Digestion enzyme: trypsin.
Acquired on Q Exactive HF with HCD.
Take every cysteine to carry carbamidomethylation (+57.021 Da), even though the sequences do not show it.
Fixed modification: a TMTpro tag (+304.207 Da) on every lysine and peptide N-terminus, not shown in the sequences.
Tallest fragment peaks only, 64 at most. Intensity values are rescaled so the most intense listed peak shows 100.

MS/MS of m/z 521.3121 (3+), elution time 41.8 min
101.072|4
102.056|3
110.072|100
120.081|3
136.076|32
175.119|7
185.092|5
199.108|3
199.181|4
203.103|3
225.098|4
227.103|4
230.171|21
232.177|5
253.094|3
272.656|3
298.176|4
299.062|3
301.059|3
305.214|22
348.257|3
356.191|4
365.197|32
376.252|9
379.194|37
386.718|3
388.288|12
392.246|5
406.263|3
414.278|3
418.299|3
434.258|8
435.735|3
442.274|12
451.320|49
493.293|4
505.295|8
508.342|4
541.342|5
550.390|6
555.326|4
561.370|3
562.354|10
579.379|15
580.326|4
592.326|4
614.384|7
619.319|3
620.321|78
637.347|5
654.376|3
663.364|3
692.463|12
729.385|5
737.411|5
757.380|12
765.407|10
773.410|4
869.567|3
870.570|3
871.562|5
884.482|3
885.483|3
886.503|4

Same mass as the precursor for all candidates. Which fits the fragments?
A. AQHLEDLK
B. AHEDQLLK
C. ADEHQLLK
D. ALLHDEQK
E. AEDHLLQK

E, namely AEDHLLQK.

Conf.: 99%
Assignments: 101.072 -> imm(Q), 102.056 -> imm(E), 110.072 -> imm(H), 225.098 -> int. DH-CO, 253.094 -> int. DH, 305.214 -> whole tag, 348.257 -> a1, 376.252 -> b1, 379.194 -> b4 2+, 435.735 -> b5 2+, 451.320 -> y1, 505.295 -> b2, 561.370 -> y2-H2O, 562.354 -> y2-NH3, 579.379 -> y2, 592.326 -> a3, 620.321 -> b3, 692.463 -> y3, 729.385 -> a4, 757.380 -> b4